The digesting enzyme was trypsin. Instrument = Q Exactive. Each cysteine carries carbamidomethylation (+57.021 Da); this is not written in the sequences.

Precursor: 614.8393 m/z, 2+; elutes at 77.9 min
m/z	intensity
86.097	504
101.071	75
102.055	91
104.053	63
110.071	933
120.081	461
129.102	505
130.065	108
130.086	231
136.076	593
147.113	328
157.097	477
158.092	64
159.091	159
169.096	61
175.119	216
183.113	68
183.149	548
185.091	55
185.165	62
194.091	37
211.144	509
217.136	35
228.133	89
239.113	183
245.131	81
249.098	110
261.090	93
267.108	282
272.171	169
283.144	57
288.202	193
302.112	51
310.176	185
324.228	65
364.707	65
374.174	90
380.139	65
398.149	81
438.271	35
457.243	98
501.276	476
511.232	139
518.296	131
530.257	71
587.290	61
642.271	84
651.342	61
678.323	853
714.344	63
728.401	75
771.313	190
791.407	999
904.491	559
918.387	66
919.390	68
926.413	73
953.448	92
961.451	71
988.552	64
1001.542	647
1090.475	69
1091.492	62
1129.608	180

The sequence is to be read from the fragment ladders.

For the precursor at m/z 614.8393 in charge state 2+, the neutral mass is 1227.664 Da.

y series from the C-terminal end, starting value H2O + H+ (19.018):
y1 175.119: +156.101 = R
y2 288.202: +113.083 = L/I
y4 518.296: +230.094 = possibly E + T, or M + V
y5 678.323: +160.027 = C(+57.02)
y6 791.407: +113.084 = L/I
y7 904.491: +113.084 = L/I
y8 1001.542: +97.051 = P
y(n) 1129.608: +128.066 = possibly Q, or A + G
What remains between the final y ion and the whole peptide (MH+)? 99.06 = V

b ladder (N-terminus first), start = proton (1.007):
b(n) 157.097: +156.090 = possibly R, or G + V
b(n) 228.133: +71.036 = A
b(n) 438.271: +210.138 = possibly L/I + P

Between the cleavages of b 157.097 and y 1129.608, by the precursor mass: 57.03 = G

Combined: VGAPLLC(230.094 Da)LR. These steps give only the mass of each gap. Read L as L or I.

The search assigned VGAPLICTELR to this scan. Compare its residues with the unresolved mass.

TE weighs 230.090, for the gap of 230.094.
The whole peptide comes to 1227.665 Da, against 1227.664 measured.

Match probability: 0.99
Fragment annotation:
* 86.097 = imm. L/I
* 102.055 = imm. E
* 129.102 = a2
* 157.097 = b2
* 158.092 = y1-17
* 169.096 = AP internal
* 175.119 = y1
* 183.149 = PL-28 internal
* 211.144 = PL internal
* 228.133 = b3
* 288.202 = y2
* 324.228 = PLI internal
* 438.271 = b5
* 501.276 = y8^2+
* 518.296 = y4
* 678.323 = y5
* 714.344 = PLICTE internal
* 791.407 = y6
* 904.491 = y7
* 1001.542 = y8
* 1129.608 = y10